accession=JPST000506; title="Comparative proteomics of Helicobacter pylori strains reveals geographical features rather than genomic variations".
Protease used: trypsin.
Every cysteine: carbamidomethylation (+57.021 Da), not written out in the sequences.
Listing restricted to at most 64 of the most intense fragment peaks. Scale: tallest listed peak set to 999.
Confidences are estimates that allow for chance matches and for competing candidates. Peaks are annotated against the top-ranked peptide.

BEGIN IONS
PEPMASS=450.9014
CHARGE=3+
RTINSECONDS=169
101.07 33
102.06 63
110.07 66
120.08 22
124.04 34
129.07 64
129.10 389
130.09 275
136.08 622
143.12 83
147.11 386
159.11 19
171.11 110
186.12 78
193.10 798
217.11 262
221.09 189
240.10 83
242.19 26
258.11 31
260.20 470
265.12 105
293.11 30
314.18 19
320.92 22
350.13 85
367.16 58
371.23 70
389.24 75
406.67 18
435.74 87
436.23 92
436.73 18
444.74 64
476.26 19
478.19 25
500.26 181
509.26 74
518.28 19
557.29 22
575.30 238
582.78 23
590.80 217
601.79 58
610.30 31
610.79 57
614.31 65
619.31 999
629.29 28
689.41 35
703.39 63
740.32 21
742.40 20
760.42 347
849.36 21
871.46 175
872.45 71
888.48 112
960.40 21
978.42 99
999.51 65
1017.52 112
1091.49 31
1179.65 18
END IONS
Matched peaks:
y1 +K	147.11
y2 +L	260.20
y3 +E	389.24
y4 +E	518.28
y5 +G	575.30
y6 +K	703.39
y7 +G	760.42
y8 +Q	888.48
y8++	444.74
y9 +E	1017.52
y9++	509.26
y10++ +Y	590.80
y11++ +G	619.31
b2 +IG	171.11
b10	1091.49
y1-H2O	129.10
y1-NH3	130.09
y2-H2O	242.19
y3-H2O	371.23
y5-H2O	557.29
y8-NH3	871.46
y8-H2O++	435.74
y8-NH3++	436.23
y9-H2O	999.51
y9-H2O++	500.26
y11-H2O++	610.30
y11-NH3++	610.79
a2	143.12
GK internal	186.12
GY-CO internal	193.10
GY internal	221.09
EQ-H2O internal	240.10
EQ internal	258.11
YE-CO internal	265.12
YE internal	293.11
QGK internal	314.18
GYE internal	350.13
GYEQ internal	478.19
Q immonium	101.07
E immonium	102.06
Y immonium	136.08
Sequence: IGYEQGKGEELK
Chance of being right: 0.99
Mods: none
Precursor error: -0.2 ppm
Matched intensity: 87%
Bonds covered: 11 of 11
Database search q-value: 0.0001
Residues whose order the peaks leave open: none